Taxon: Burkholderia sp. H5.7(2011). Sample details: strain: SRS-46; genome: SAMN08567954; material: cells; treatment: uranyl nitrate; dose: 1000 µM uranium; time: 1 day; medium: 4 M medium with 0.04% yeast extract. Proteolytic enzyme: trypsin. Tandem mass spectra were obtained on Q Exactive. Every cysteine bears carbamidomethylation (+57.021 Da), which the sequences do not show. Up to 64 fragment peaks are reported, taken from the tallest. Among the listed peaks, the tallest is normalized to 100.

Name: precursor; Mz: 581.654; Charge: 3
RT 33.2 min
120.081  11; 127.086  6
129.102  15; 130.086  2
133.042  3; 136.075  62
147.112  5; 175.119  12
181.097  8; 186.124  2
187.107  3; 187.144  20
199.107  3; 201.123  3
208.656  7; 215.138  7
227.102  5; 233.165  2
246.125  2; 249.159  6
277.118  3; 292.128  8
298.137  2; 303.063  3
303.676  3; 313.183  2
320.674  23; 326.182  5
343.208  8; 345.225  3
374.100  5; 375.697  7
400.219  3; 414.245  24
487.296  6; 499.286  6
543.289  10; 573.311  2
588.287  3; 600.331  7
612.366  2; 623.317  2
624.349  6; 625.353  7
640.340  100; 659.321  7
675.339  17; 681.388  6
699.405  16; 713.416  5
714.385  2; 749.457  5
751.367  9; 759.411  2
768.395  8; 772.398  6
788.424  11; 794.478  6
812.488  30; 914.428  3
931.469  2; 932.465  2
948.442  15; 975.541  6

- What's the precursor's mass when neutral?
  1741.940 Da, calculated as (m/z − 1.00728) × 3.

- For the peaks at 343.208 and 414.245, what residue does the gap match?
  A residue mass of 71.037, that of alanine (A), matches the observed gap of 71.037.

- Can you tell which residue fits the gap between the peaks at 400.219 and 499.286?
  The residue matching the gap of 99.067 is valine (V), residue mass 99.068.

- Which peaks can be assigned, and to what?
  129.10 -> a2+; 136.08 -> Imm-Y; 175.12 -> y1+; 199.11 -> PE-CO internal; 201.12 -> VT internal; 227.10 -> PE internal; 292.13 -> YQ internal; 298.14 -> PEA internal; 320.67 -> y6++; 326.18 -> y3-NH3+; 343.21 -> y3+; 375.70 -> y7-H2O++; 400.22 -> b4+; 414.25 -> y4+; 499.29 -> b5+; 543.29 -> y5+; 600.33 -> b6+; 623.32 -> y6-NH3+; 640.34 -> y6+; 681.39 -> b7-H2O+; 699.41 -> b7+; 751.37 -> y7-NH3+; 768.40 -> y7+; 794.48 -> b8-H2O+; 812.49 -> b8+; 914.43 -> y8-NH3+; 931.47 -> y8+; 932.47 -> y8+ M+1; 975.54 -> b9+

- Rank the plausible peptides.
  VGDKVTVLYQPEAPAR
Match probability: 0.99